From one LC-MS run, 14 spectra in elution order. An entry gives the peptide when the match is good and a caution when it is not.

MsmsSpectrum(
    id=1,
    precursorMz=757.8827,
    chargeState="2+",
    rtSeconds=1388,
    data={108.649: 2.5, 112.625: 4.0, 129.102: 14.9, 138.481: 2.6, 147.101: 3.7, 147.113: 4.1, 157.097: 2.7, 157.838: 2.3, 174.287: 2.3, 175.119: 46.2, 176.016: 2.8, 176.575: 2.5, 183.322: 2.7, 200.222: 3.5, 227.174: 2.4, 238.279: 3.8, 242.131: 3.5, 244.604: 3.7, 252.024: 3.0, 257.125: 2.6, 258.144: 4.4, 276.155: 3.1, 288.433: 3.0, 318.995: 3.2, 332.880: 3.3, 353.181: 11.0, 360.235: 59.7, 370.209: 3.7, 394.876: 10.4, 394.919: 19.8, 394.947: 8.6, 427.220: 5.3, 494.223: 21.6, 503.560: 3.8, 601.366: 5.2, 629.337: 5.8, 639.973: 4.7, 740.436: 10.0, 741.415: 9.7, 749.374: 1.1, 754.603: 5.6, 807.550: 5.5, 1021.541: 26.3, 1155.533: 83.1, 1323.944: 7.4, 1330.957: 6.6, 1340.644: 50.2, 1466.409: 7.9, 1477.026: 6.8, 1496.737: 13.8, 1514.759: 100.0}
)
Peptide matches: none found

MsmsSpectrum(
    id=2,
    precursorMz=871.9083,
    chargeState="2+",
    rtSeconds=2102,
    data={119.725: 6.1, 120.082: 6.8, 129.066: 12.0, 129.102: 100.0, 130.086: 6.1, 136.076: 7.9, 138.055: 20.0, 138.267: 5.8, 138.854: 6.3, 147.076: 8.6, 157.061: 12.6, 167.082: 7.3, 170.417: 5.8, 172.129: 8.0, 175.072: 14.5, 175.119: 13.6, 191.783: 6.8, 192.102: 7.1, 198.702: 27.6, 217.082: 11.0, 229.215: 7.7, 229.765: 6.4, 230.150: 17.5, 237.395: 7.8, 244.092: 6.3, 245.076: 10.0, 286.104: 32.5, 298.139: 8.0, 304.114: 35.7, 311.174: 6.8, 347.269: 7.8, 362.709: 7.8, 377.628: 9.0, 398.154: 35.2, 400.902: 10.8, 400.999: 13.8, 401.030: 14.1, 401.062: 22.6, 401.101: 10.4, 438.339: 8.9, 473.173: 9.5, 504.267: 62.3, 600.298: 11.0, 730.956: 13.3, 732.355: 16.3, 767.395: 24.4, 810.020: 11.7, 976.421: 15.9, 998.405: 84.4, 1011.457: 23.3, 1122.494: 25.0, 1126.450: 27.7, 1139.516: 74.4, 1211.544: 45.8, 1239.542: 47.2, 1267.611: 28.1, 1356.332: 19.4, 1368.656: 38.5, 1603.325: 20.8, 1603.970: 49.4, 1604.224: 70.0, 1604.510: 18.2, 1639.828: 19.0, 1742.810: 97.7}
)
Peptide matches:
1) SSEATKQEDQIKDEL + a sodium ion in place of a proton (+21.982 Da) (site open), 0.90
Assignments:
- 1742.810: precursor
- 998.405: b9
- 1139.516: y9
- 504.267: y4
- 1239.542: b11
- 1211.544: a11
- 1368.656: y11
- 304.114: b3
- 286.104: b3-H2O
- 1267.611: y10
- 1126.450: b10
- 1122.494: y9-NH3
- 1011.457: y8
- 732.355: b7
- 175.072: b2
- 157.061: b2-H2O
- 147.076: a2

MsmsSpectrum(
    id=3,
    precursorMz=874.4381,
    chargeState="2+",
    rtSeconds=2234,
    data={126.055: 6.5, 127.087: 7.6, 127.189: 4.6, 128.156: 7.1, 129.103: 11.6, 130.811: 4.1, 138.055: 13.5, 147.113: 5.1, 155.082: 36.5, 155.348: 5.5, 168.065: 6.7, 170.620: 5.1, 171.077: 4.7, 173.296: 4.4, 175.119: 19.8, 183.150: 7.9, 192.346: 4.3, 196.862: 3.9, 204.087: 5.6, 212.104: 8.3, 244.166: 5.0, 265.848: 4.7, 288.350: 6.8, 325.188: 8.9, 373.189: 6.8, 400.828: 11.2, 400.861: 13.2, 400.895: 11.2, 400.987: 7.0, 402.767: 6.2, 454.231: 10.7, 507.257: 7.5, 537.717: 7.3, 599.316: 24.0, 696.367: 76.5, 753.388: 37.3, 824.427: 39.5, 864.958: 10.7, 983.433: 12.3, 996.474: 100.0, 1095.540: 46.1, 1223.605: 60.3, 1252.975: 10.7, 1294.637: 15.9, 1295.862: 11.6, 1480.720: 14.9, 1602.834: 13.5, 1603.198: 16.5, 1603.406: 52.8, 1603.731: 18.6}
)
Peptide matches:
1) GPLGEAGAVGDAGPP(ox)GPQGK, 0.65
Assignments:
- 996.474: y11
- 696.367: y7
- 1223.605: y14
- 1095.540: y12
- 824.427: y9
- 753.388: y8
- 155.082: b2
- 599.316: y6
- 1294.637: y15
- 1480.720: y17
- 129.103: y1-H2O
- 454.231: b5
- 325.188: b4
- 127.087: a2
- 507.257: b6-H2O
- 147.113: y1
- 171.077: int P(ox)G

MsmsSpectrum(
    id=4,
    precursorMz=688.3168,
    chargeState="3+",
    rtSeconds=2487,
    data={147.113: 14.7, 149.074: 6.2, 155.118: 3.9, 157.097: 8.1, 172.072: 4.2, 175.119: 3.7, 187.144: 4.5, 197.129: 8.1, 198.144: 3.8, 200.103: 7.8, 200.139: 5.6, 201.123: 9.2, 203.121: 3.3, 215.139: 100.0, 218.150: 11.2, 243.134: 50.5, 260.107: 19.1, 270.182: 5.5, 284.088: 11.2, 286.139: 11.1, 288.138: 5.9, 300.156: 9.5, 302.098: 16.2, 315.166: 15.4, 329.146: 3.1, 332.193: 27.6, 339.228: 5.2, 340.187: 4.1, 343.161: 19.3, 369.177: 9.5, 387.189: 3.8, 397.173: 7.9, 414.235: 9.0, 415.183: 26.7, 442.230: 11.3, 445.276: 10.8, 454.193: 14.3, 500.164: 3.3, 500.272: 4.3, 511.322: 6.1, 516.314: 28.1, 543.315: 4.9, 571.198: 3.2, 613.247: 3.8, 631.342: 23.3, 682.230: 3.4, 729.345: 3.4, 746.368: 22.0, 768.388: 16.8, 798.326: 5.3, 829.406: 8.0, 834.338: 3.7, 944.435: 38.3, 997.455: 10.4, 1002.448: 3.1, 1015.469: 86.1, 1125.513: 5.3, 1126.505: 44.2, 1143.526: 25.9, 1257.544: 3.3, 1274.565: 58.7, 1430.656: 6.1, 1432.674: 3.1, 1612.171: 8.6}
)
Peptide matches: no peptide assigned

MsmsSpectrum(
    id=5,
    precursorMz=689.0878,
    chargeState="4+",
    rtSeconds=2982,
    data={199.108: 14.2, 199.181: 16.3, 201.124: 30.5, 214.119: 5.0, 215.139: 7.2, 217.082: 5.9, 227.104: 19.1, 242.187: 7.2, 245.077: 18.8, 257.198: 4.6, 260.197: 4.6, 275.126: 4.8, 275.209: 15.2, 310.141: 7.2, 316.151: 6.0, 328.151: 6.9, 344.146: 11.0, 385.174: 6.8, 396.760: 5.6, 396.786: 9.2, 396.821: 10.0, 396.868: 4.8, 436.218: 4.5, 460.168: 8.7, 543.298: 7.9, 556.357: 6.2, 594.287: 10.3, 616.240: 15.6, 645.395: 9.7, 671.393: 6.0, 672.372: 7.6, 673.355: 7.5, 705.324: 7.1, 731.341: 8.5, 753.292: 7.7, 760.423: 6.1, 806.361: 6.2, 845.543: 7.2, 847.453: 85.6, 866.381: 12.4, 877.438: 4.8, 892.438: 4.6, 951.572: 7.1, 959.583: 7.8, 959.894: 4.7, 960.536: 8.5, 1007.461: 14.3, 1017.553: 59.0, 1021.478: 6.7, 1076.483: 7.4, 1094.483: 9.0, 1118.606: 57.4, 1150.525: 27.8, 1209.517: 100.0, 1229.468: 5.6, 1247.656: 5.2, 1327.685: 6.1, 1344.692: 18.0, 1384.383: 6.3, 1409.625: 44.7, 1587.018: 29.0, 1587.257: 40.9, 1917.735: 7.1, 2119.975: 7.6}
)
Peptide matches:
1) TVDEVLHHFESDPETGLSDEQIKK, 0.40
Assignments:
- 847.453: y7
- 1017.553: y9
- 1118.606: y10
- 1409.625: b12
- 201.124: b2
- 1344.692: y12
- 275.209: y2
- 344.146: int VDE
- 645.395: y5
- 460.168: int SDEQ
- 960.536: y8
- 310.141: int PET-H2O
- 705.324: b12(2+)
- 328.151: int PET
- 385.174: int PETG
- 1327.685: y12-NH3
- 760.423: y6
- 316.151: b3
- 1247.656: y11
- 257.198: y2-H2O

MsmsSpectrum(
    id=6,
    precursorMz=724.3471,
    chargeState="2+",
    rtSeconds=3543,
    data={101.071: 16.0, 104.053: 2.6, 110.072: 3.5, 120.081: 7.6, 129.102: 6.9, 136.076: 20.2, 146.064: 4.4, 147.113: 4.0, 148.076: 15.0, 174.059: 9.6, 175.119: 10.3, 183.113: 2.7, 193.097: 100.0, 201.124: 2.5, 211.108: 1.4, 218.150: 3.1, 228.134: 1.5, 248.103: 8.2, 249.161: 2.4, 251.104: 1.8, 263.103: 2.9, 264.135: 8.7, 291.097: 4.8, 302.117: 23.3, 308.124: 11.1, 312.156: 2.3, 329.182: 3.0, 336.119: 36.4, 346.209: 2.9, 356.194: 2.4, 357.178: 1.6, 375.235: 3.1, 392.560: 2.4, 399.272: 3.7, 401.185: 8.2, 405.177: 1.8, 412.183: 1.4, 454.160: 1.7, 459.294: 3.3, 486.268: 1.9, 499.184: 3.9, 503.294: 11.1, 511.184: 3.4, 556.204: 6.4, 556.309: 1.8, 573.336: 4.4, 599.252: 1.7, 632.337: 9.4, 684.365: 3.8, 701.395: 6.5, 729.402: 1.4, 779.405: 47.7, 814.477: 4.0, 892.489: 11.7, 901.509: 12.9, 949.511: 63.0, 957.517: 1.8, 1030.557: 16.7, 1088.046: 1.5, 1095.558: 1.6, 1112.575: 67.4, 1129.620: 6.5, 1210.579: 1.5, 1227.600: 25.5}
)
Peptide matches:
1) (cam)-YDYGIFEQSIR, 0.85
Theoretical neutral mass: 1446.6779 Da
Precursor error: +1.2 ppm
Assignments:
- 193.097: a1
- 1112.575: y9
- 949.511: y8
- 779.405: y6
- 336.119: b2
- 1227.600: y10
- 136.076: Y immonium
- 101.071: Q immonium
- 892.489: y7
- 503.294: y4
- 308.124: a2
- 175.119: y1
- 632.337: y5
- 120.081: F immonium
- 556.204: b4
- 499.184: b3
- 375.235: y3
- 329.182: int QSI
- 183.113: int SI-H2O
- 201.124: int SI
- 486.268: y4-NH3
- 405.177: int FEQ
- 1210.579: y10-NH3

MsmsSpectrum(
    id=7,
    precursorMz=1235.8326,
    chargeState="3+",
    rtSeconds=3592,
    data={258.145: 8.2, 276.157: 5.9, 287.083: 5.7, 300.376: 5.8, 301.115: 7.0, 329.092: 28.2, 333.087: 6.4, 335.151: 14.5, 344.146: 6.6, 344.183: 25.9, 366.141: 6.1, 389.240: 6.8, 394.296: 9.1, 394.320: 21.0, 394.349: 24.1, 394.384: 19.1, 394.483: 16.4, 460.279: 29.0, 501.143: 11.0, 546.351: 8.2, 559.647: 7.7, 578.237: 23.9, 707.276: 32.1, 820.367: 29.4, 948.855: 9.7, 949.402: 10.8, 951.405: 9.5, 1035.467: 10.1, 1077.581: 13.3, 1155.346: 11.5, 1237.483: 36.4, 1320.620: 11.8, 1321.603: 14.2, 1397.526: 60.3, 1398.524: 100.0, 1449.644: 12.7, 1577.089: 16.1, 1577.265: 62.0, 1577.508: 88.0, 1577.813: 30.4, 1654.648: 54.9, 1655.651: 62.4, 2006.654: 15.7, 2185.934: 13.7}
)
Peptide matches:
1) EGC(cam)DGC(cam)EDMVLLGHTN(deam)YVSAVC(cam)C(cam)QELENEC(cam)R, 0.65
2) EGC(cam)DGC(cam)EDMVLLGHTNYVSAVC(cam)C(cam)QELENEC(cam)R selected as M+1, 0.25
Assignments (best match):
- 1398.524: y10+i
- 1655.651: y13+i
- 1397.526: y10
- 1654.648: y13
- 1237.483: y9
- 707.276: y5
- 820.367: y6
- 329.092: b3-H2O
- 578.237: y4
- 335.151: y2
- 1449.644: y24(2+)
- 501.143: b5-H2O
- 949.402: y7
- 258.145: int VSA
- 333.087: int GC(cam)D

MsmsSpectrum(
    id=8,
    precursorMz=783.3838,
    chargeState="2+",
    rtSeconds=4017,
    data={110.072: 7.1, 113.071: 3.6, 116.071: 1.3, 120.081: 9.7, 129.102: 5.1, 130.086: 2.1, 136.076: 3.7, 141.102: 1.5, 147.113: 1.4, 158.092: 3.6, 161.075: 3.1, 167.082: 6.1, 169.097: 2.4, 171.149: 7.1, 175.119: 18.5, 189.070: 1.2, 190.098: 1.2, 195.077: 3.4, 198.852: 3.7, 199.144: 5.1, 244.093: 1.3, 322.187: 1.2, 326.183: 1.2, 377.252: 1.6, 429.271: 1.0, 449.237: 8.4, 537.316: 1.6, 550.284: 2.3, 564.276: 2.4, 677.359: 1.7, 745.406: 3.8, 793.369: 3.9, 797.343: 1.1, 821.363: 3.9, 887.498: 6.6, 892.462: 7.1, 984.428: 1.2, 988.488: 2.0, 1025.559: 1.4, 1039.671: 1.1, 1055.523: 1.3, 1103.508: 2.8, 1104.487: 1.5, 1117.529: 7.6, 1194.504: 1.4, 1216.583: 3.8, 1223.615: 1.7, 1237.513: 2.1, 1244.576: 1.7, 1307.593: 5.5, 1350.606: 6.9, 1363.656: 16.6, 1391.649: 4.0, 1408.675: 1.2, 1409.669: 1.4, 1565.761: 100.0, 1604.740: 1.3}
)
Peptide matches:
1) VVLDENEYFLFR, carrying a sodium ion in place of a proton (+21.982 Da) at an undetermined site, 0.90
Assignments:
- 1565.761: precursor
- 175.119: y1
- 1363.656: a11
- 120.081: F immonium
- 449.237: b4
- 1117.529: y8
- 171.149: a2
- 1350.606: y10-NH3
- 199.144: b2
- 1391.649: b11
- 821.363: b7
- 793.369: a7
- 745.406: y5
- 1216.583: a10
- 136.076: Y immonium
- 158.092: y1-NH3
- 1237.513: y9-NH3
- 988.488: y7
- 1244.576: b10
- 322.187: y2
- 984.428: b8

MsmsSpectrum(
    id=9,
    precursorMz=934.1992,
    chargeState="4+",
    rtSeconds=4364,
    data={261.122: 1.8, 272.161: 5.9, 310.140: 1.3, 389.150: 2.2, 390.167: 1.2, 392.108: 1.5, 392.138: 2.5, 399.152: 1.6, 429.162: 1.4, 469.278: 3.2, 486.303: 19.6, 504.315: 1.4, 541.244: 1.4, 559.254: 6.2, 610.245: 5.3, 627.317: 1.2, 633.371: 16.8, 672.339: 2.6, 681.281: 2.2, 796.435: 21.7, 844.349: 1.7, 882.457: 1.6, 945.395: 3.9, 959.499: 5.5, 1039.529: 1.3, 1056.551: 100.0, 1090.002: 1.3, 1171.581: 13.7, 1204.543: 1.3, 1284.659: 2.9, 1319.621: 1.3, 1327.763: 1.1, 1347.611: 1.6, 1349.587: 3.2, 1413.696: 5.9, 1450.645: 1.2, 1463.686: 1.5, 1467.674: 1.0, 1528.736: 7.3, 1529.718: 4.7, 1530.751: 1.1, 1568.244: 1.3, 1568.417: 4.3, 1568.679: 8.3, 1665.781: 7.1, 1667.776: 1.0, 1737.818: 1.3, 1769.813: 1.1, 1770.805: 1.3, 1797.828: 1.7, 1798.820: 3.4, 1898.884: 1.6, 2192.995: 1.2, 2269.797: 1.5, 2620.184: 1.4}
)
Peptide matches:
1) VATPESDIDRFPYELTYAHDELDPYYFPTLR, 0.90
Theoretical neutral mass: 3732.7624 Da
Precursor error: +1.4 ppm
Assignments:
- 1056.551: y8
- 796.435: y6
- 486.303: y4
- 633.371: y5
- 1171.581: y9
- 1528.736: y12
- 1665.781: y13
- 1413.696: y11
- 272.161: b3
- 959.499: y7
- 469.278: y4-NH3
- 1284.659: y10
- 261.122: int PY
- 429.162: int PESD
- 1039.529: y8-NH3
- 390.167: int PYE

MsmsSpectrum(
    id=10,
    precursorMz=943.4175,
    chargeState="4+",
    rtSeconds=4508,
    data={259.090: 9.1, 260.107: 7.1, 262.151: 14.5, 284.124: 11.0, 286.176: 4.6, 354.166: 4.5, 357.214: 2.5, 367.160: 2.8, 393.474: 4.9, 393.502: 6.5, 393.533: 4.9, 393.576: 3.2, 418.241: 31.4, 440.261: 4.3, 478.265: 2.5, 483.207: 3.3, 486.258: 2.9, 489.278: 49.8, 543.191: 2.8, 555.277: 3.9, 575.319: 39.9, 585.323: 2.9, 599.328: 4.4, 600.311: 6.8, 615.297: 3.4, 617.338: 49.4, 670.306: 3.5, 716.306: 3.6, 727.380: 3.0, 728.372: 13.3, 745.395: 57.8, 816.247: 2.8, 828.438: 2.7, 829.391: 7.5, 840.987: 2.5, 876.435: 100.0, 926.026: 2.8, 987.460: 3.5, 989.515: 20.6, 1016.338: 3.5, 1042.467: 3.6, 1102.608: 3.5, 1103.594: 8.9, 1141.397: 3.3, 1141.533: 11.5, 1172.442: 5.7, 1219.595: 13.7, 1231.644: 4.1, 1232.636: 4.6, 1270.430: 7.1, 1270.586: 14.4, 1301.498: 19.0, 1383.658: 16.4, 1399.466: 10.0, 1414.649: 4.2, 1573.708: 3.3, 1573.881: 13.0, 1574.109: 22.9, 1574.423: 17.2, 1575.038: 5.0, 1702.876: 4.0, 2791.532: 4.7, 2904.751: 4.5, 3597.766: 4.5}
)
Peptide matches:
1) TAIAEES(ph)EDDEEPDATGLDEKDVELIMQQAGVSR, 0.95
Theoretical neutral mass: 3769.6401 Da
Precursor error: +0.2 ppm
Assignments:
- 876.435: y8
- 745.395: y7
- 489.278: y5
- 617.338: y6
- 418.241: y4
- 989.515: y9
- 1301.498: b12-H3PO4
- 262.151: y2
- 728.372: y7-NH3
- 284.124: int PDA
- 1399.466: b12
- 259.090: int EE
- 260.107: int MQ
- 1270.430: b11
- 600.311: y6-NH3
- 286.176: b3
- 1232.636: y11+i
- 599.328: y6-H2O
- 1231.644: y11
- 1702.876: y15
- 555.277: int PDATGL
- 1102.608: y10
- 615.297: b6
- 1141.397: b10
- 727.380: y7-H2O
- 486.258: b5
- 357.214: b4

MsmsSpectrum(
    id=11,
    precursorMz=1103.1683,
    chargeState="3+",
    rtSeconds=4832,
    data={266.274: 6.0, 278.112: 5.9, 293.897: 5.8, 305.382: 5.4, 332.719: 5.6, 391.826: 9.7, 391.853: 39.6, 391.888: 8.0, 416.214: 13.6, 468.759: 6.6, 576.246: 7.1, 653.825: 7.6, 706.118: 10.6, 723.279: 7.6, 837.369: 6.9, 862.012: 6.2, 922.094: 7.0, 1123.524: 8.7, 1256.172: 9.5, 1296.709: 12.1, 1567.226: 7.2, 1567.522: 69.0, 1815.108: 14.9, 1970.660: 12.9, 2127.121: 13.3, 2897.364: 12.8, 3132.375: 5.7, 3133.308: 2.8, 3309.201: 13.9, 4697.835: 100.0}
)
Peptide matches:
1) NYDGDVQSDVIAQGYGSLGLMTSVLM(ox)C(cam)PDGK selected as M+1, 0.35
2) NYDGDVQSDVIAQ(deam)GYGSLGLMTSVLM(ox)C(cam)PDGK, 0.10
3) NYDGDVQ(deam)SDVIAQGYGSLGLMTSVLM(ox)C(cam)PDGK, 0.10
Assignments (best match):
- 416.214: y4
- 2897.364: y28-NH3
- 1123.524: y10
- 723.279: y6
- 576.246: y5
- 278.112: b2

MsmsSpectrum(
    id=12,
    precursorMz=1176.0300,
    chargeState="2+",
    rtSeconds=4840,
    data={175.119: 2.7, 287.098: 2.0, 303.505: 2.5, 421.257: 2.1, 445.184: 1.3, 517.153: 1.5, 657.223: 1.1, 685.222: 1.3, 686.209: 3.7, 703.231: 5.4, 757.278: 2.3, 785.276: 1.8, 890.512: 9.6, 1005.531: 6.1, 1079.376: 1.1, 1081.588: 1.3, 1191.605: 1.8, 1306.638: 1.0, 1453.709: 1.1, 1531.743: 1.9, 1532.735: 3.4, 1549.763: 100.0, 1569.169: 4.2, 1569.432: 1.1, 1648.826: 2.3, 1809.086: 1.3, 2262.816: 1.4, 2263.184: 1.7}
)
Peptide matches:
1) DDN(deam)GNWVPFNADDVQLEFVR, 0.75
2) DDNGN(deam)WVPFNADDVQLEFVR, 0.10
Assignments (best match):
- 1549.763: y13
- 890.512: y7
- 1005.531: y8
- 703.231: b6
- 686.209: b6-NH3
- 1532.735: y13-NH3
- 175.119: y1
- 1648.826: y14
- 421.257: y3
- 287.098: int N(deam)GN
- 1531.743: y13-H2O
- 1191.605: y10
- 785.276: b7-NH3
- 517.153: b5
- 685.222: b6-H2O

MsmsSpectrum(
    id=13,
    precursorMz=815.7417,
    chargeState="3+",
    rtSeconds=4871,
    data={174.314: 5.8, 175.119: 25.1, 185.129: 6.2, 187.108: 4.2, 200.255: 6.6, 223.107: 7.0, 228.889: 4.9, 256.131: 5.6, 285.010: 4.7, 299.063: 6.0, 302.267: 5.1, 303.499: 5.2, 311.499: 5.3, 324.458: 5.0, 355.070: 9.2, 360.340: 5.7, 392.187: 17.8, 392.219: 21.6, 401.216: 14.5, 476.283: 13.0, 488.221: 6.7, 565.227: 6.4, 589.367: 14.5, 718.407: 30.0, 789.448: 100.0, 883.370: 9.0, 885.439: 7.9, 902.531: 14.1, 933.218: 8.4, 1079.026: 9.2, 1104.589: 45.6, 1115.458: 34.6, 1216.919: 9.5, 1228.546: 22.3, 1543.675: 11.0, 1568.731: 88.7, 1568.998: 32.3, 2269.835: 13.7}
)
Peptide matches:
1) VSYELQNSGDLISDIAEISTIR + a sodium ion in place of a proton (+21.982 Da) (site open), 0.40
Assignments:
- 789.448: y7
- 1104.589: y10
- 1115.458: b10
- 718.407: y6
- 175.119: y1
- 1228.546: b11
- 589.367: y5
- 902.531: y8
- 476.283: y4
- 1543.675: b14
- 185.129: int IA
- 187.108: b2

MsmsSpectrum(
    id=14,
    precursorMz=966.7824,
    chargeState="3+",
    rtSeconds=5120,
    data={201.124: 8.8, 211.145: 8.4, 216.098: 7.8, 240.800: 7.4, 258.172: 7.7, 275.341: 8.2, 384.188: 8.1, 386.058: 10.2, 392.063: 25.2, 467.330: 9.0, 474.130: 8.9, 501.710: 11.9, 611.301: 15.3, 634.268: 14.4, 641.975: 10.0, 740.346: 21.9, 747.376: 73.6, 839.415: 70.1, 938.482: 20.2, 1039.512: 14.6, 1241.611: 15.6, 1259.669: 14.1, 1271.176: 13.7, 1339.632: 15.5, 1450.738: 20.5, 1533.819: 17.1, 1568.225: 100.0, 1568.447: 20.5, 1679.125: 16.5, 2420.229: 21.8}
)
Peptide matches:
1) WENPLM(ox)GWASSGDPLSNTVVEFETSK selected as M+1, 0.40
2) WENP(ox)LMGWASSGDPLSNTVVEFETSK selected as M+1, 0.10
Assignments (best match):
- 839.415: y7
- 740.346: y6
- 1450.738: y13
- 938.482: y8
- 611.301: y5

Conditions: Sample species: Schistosoma mansoni. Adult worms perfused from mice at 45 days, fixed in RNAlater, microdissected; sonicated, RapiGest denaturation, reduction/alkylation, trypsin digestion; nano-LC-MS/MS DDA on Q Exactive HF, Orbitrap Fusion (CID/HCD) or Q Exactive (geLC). Sample conditions: material: esophageal fragment; time: adult, 45 days after mouse infection. The protease here was trypsin.